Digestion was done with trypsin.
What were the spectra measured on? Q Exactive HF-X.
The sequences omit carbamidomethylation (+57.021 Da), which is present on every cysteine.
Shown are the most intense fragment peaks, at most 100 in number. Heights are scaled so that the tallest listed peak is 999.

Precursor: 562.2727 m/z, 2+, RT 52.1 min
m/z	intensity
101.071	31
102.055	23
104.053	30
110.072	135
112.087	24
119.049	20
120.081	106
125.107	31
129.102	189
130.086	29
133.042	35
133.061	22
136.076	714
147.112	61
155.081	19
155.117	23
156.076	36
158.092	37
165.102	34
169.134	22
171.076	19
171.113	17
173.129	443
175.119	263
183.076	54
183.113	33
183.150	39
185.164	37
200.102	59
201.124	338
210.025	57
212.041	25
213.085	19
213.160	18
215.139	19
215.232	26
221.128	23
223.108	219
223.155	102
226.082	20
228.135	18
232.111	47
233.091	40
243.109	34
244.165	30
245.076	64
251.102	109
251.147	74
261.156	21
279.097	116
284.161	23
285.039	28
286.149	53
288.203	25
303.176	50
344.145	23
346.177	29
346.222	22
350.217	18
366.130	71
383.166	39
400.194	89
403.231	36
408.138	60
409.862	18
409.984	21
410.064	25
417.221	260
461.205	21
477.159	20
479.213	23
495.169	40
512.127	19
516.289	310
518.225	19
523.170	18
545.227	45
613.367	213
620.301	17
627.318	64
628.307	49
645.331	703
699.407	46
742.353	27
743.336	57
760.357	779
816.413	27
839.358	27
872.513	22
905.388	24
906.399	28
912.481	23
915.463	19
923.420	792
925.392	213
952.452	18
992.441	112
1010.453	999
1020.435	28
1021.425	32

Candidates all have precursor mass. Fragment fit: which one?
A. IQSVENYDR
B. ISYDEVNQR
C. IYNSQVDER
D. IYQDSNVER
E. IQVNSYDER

Answer: B, ISYDEVNQR. How many b and y ions match? 2 for A, 10 for B, 2 for C, 3 for D and 2 for E.

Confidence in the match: very high
Peaks accounted for: 101.07 is imm. Q, 102.06 is imm. E, 112.09 is imm. R-NH3, 136.08 is imm. Y, 158.09 is y1-NH3, 173.13 is a2, 175.12 is y1, 183.11 is b2-H2O, 201.12 is b2, 223.11 is internal SY-CO, 233.09 is internal SY-H2O, 243.11 is internal NQ, 245.08 is internal DE, 251.10 is internal SY, 279.10 is internal YD, 286.15 is y2-NH3, 303.18 is y2, 344.15 is internal DEV, 346.18 is b3-H2O, 366.13 is internal SYD, 400.19 is y3-NH3, 408.14 is internal YDE, 417.22 is y3, 461.21 is b4-H2O, 479.21 is b4, 495.17 is internal SYDE, 516.29 is y4, 627.32 is y5-H2O, 628.31 is y5-NH3, 645.33 is y5, 742.35 is y6-H2O, 743.34 is y6-NH3, 760.36 is y6, 906.40 is y7-NH3, 923.42 is y7, 992.44 is y8-H2O, 1010.45 is y8